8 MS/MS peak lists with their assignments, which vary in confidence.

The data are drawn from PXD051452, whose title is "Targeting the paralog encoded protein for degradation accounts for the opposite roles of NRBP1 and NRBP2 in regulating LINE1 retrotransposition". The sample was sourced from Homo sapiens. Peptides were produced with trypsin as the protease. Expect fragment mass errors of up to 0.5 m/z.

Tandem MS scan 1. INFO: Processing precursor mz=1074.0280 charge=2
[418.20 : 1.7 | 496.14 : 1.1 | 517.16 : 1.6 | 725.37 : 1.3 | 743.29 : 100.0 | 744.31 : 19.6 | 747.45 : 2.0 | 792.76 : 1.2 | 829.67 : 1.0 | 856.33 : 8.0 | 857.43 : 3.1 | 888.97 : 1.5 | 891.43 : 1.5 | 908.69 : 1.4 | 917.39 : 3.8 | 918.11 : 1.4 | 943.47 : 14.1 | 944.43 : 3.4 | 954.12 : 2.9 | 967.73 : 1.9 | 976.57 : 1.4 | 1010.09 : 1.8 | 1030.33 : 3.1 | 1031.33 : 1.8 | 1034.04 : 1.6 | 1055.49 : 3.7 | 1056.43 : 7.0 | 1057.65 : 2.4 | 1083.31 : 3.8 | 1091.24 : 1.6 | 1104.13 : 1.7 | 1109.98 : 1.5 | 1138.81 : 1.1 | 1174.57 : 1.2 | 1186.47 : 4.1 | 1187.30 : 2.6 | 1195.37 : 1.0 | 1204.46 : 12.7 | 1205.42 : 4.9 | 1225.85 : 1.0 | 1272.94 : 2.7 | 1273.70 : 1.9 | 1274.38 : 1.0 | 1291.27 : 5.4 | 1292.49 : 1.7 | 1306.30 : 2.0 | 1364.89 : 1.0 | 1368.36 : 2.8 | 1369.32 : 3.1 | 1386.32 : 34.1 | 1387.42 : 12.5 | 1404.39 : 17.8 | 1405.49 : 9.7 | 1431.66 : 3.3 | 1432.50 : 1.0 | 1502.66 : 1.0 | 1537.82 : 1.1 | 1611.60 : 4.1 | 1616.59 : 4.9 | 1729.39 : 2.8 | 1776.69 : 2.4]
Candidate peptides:
  LAEVTEEEW(kyn)LSIPEVGDAR (less likely)
Annotated peaks:
m/z 743.29: y7
m/z 856.33: y8
m/z 857.43: y8 13C
m/z 917.39: y16(2+)
m/z 943.47: y9
m/z 944.43: y9 13C
m/z 1056.43: y10
m/z 1186.47: b10-H2O
m/z 1187.30: b10-H2O 13C
m/z 1204.46: b10
m/z 1205.42: b10 13C
m/z 1291.27: b11
m/z 1386.32: b12-H2O
m/z 1387.42: b12-H2O 13C
m/z 1404.39: b12
m/z 1405.49: b12 13C
m/z 1616.59: y14-NH3

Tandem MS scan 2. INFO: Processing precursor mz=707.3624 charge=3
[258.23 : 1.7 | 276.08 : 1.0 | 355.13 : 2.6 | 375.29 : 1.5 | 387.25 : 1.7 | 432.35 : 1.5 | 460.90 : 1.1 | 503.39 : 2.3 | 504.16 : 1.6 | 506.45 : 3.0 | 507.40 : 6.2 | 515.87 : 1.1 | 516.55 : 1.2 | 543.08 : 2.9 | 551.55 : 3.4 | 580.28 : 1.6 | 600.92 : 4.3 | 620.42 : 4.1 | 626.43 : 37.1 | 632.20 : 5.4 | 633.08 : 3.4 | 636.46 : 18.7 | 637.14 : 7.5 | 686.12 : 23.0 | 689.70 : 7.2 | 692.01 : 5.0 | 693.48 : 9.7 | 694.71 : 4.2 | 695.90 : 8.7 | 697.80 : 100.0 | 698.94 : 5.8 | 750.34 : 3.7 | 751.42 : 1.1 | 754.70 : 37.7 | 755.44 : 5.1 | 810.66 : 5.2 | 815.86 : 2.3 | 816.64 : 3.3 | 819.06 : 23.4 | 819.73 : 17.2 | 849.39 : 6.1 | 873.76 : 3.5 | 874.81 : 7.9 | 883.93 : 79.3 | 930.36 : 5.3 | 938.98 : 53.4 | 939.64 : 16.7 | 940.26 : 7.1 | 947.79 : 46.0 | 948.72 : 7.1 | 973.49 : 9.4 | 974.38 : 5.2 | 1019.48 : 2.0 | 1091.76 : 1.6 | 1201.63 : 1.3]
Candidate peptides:
  (+26)-SLQEEHVAVAQLREEAER (more likely than not)
Annotated peaks:
m/z 355.13: b3
m/z 503.39: y13(3+)
m/z 551.55: y9(2+)
m/z 632.20: y16(3+)
m/z 636.46: y11(2+)
m/z 686.12: y12(2+)
m/z 750.34: b6
m/z 751.42: b6 13C
m/z 754.70: y13(2+)
m/z 819.06: y14(2+)
m/z 849.39: b7
m/z 873.76: b15(2+)
m/z 883.93: y15(2+)
m/z 947.79: y16(2+)
m/z 973.49: b17(2+)
m/z 1019.48: b9

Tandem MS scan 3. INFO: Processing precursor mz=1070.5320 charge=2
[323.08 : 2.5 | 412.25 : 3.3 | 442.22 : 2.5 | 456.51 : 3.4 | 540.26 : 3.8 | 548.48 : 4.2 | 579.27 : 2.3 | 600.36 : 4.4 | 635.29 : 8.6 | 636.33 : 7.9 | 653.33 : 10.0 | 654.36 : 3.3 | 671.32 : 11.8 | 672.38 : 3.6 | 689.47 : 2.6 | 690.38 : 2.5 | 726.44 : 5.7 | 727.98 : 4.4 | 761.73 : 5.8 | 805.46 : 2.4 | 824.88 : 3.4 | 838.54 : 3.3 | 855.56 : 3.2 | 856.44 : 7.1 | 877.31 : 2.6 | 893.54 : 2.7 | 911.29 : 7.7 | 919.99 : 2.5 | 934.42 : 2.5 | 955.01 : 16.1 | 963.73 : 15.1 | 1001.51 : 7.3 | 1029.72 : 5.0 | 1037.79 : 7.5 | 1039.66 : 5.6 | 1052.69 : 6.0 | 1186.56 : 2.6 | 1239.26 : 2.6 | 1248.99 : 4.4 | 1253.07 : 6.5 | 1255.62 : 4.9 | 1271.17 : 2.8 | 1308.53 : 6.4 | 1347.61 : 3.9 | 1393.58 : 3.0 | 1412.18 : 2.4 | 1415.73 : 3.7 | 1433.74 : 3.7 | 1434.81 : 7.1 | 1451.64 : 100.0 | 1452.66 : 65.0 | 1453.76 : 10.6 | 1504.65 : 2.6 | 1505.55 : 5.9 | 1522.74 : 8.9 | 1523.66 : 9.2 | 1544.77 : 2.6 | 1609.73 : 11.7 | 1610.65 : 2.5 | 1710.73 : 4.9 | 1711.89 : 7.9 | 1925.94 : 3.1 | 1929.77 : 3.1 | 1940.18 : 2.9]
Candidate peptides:
  TISQTSAPVW(diox)DESASFLIR (highly likely)
Modifications: dioxidation on W10
Cleavages seen: 10 of 18
Source protein: Extended synaptotagmin-1 (ESYT1, Q9BSJ8)
Protein's organism: Homo sapiens
Annotated peaks:
m/z 412.25: b4-H2O
m/z 548.48: y4
m/z 600.36: b6-H2O
m/z 635.29: y5
m/z 671.32: b7-H2O
m/z 726.44: y12(2+)
m/z 805.46: y14(2+)
m/z 919.99: y16(2+)
m/z 963.73: y17(2+)
m/z 1255.62: y10
m/z 1347.61: b12
m/z 1433.74: y12-H2O
m/z 1451.64: y12
m/z 1452.66: y12 13C
m/z 1504.65: y13-H2O
m/z 1505.55: b14
m/z 1522.74: y13
m/z 1523.66: y13 13C
m/z 1609.73: y14
m/z 1610.65: y14 13C
m/z 1710.73: y15
m/z 1925.94: y17

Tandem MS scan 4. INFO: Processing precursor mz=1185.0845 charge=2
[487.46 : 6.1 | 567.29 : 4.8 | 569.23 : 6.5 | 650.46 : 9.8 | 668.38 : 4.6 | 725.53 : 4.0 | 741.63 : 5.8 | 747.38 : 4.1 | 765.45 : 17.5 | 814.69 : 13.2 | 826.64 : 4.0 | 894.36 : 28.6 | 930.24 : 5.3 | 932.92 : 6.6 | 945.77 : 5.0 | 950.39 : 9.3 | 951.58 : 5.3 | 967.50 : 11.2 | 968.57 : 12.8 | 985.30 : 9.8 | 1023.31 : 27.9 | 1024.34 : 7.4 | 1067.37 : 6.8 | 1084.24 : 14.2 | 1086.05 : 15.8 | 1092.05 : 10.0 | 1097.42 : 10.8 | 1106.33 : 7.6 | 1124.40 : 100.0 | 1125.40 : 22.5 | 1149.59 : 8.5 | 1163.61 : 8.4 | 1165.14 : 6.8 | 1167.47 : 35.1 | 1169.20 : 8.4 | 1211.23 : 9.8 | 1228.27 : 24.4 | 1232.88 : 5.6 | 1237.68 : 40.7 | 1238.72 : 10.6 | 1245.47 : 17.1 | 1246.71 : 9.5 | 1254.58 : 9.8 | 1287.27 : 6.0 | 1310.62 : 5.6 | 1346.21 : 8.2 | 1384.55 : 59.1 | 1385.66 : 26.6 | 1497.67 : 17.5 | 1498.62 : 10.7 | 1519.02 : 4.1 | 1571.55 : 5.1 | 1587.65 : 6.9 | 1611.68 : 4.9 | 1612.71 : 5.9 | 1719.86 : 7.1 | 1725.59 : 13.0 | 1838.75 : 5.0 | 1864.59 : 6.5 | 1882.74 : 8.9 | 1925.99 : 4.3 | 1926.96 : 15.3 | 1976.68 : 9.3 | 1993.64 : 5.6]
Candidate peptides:
  SVNE(me)SLNNLFITEEDYQALR (highly likely)
Modifications: methylation on E4
Cleavages seen: 14 of 19
Source protein: Clathrin heavy chain 1 (CLTC, Q00610)
Protein's organism: Homo sapiens
Annotated peaks:
m/z 650.46: y5
m/z 747.38: y6-H2O
m/z 765.45: y6
m/z 894.36: y7
m/z 967.50: b9-H2O
m/z 968.57: b9-NH3
m/z 985.30: b9
m/z 1023.31: y8
m/z 1024.34: y8 13C
m/z 1092.05: y18(2+)
m/z 1106.33: y9-H2O
m/z 1124.40: y9
m/z 1125.40: y9 13C
m/z 1237.68: y10
m/z 1238.72: y10 13C
m/z 1245.47: b11
m/z 1384.55: y11
m/z 1385.66: y11 13C
m/z 1497.67: y12
m/z 1498.62: y12 13C
m/z 1587.65: b14-NH3
m/z 1611.68: y13
m/z 1612.71: y13 13C
m/z 1719.86: b15
m/z 1725.59: y14
m/z 1838.75: y15
m/z 1864.59: b16-H2O
m/z 1882.74: b16
m/z 1925.99: y16
m/z 1993.64: b17-NH3

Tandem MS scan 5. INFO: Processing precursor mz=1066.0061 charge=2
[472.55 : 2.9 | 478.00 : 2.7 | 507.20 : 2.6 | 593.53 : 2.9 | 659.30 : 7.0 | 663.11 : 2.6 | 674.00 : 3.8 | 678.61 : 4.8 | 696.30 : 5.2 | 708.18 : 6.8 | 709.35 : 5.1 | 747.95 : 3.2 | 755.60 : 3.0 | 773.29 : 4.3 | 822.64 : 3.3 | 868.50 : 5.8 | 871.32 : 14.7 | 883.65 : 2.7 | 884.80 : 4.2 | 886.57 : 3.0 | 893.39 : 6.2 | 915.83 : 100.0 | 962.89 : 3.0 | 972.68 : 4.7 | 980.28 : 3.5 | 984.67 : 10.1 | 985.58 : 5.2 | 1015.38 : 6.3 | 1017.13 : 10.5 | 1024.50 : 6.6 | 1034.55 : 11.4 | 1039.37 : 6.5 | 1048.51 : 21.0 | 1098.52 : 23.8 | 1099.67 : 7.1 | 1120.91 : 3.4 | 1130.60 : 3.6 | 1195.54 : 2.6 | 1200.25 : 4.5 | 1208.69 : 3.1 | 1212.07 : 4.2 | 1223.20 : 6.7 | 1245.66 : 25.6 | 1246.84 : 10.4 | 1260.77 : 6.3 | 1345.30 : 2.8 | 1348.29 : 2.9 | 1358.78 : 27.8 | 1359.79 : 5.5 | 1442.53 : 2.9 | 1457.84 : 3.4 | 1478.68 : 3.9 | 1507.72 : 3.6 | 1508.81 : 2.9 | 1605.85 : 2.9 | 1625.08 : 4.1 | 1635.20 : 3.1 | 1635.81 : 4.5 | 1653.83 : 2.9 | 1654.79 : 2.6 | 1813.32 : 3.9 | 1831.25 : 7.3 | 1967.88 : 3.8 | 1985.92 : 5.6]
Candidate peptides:
  ATEPQM(ox)VLFNLYDDW(diox)LK (highly likely)
Modifications: oxidation on M6 and dioxidation on W15
Cleavages seen: 10 of 16
Source protein: Pre-mRNA-processing-splicing factor 8 (PRPF8, Q6P2Q9)
Protein's organism: Homo sapiens
Annotated peaks:
m/z 593.53: y4
m/z 755.60: b7-H2O
m/z 773.29: b7
m/z 868.50: b8-H2O
m/z 871.32: y6
m/z 886.57: b8
m/z 915.83: y14(2+)
m/z 980.28: y15(2+)
m/z 984.67: y7
m/z 985.58: y7 13C
m/z 1098.52: y8
m/z 1099.67: y8 13C
m/z 1130.60: b10-NH3
m/z 1245.66: y9
m/z 1246.84: y9 13C
m/z 1260.77: b11
m/z 1358.78: y10
m/z 1359.79: y10 13C
m/z 1457.84: y11
m/z 1635.81: b14-H2O
m/z 1653.83: b14
m/z 1654.79: b14 13C
m/z 1967.88: b16-NH3

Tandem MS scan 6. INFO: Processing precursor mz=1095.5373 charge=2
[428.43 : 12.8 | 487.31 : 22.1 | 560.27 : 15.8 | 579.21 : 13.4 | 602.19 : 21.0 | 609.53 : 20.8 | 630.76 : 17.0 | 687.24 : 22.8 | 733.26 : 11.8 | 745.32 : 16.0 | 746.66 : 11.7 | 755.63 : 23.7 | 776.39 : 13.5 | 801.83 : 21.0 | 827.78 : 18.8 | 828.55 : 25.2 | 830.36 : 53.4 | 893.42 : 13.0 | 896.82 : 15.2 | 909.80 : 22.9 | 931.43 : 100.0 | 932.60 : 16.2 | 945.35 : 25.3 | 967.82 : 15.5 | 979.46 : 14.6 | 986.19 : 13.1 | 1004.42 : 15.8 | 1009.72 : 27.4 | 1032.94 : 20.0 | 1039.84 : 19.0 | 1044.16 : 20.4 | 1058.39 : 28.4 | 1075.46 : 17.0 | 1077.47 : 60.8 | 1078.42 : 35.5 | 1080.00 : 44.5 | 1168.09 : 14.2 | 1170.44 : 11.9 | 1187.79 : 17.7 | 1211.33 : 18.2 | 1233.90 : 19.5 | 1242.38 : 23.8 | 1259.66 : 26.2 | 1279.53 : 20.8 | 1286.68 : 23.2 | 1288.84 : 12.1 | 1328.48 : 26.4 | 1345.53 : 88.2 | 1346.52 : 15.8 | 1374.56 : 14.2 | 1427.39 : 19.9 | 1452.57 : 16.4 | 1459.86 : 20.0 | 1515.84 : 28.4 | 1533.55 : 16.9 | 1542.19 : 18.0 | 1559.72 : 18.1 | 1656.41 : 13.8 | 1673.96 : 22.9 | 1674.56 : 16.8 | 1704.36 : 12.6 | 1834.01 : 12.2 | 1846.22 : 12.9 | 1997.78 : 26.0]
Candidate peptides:
  WNTDNTLGTE(me)ITVEDQLAR (highly likely)
Modifications: methylation on E10
Cleavages seen: 11 of 18
Source protein: Non-selective voltage-gated ion channel VDAC1 (VDAC1, P21796)
Protein's organism: Homo sapiens
Annotated peaks:
m/z 487.31: y4
m/z 602.19: y5
m/z 830.36: y7
m/z 931.43: y8
m/z 932.60: y8 13C
m/z 945.35: y17(2+)
m/z 1187.79: y10
m/z 1242.38: b11-NH3
m/z 1259.66: b11
m/z 1288.84: y11
m/z 1345.53: y12
m/z 1346.52: y12 13C
m/z 1459.86: b13
m/z 1559.72: y14
m/z 1673.96: y15
m/z 1997.78: b18-H2O

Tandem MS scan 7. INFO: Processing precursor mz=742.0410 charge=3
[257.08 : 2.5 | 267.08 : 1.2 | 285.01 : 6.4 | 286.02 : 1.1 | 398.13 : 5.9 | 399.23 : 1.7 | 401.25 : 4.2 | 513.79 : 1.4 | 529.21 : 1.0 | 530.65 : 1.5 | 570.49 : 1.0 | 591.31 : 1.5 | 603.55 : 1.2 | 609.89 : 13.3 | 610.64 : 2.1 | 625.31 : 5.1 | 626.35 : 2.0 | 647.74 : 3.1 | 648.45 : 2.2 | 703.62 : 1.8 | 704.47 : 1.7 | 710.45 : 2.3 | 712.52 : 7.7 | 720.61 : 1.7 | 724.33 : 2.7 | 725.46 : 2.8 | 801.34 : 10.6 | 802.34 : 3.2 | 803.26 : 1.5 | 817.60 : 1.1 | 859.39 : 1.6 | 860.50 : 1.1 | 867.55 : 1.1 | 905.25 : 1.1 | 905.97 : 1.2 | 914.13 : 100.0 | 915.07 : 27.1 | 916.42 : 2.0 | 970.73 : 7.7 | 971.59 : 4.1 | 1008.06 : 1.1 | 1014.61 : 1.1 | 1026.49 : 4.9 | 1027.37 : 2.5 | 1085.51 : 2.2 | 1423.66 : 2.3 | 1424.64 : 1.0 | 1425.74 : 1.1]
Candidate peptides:
  (ac)-LEIPGSRLEQEEPLTDAER (less likely)
Annotated peaks:
m/z 257.08: a2
m/z 285.01: b2
m/z 398.13: b3
m/z 399.23: b3 13C
m/z 401.25: y7(2+)
m/z 609.89: y16(3+)
m/z 647.74: b11(2+)
m/z 712.52: b12(2+)
m/z 801.34: y7
m/z 802.34: y7 13C
m/z 914.13: y16(2+)
m/z 970.73: y17(2+)
m/z 1423.66: b12
m/z 1424.64: b12 13C

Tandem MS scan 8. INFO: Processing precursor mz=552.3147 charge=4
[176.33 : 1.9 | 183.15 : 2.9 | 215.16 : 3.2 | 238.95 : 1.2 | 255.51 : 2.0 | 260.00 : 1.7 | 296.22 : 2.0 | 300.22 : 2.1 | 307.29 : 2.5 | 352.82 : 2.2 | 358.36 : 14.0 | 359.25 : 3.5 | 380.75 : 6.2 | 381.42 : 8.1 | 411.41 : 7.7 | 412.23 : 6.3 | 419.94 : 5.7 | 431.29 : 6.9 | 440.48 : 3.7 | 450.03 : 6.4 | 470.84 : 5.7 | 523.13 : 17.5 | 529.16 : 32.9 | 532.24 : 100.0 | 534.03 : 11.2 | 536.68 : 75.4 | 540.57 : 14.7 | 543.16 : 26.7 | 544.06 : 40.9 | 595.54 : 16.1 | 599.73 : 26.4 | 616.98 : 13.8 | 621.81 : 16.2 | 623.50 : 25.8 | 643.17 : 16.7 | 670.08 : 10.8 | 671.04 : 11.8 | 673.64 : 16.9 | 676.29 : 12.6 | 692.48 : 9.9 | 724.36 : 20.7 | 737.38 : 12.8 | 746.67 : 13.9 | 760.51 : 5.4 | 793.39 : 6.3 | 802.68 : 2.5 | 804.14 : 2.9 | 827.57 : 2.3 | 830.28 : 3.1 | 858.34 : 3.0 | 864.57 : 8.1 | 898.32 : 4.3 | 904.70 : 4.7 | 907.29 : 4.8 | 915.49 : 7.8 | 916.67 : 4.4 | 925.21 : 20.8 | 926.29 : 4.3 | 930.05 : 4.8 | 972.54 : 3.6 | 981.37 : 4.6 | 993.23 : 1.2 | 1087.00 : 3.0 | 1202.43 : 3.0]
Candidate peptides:
  (+26)-RLDLVHTAALM(ox)LDKNNLVK (more likely than not)
Annotated peaks:
m/z 183.15: b1
m/z 296.22: b2
m/z 358.36: y6(2+) or y9-H2O(3+)
m/z 380.75: b6(2+)
m/z 411.41: b3
m/z 431.29: b7(2+)
m/z 536.68: y9-H2O(2+)
m/z 599.73: y16(3+)
m/z 616.98: b16(3+)
m/z 623.50: b5 or b11-H2O(2+)
m/z 673.64: y12(2+)
m/z 724.36: y13(2+)
m/z 737.38: b13-H2O(2+)
m/z 746.67: b13(2+)
m/z 760.51: b6
m/z 830.28: y7
m/z 981.37: b17(2+)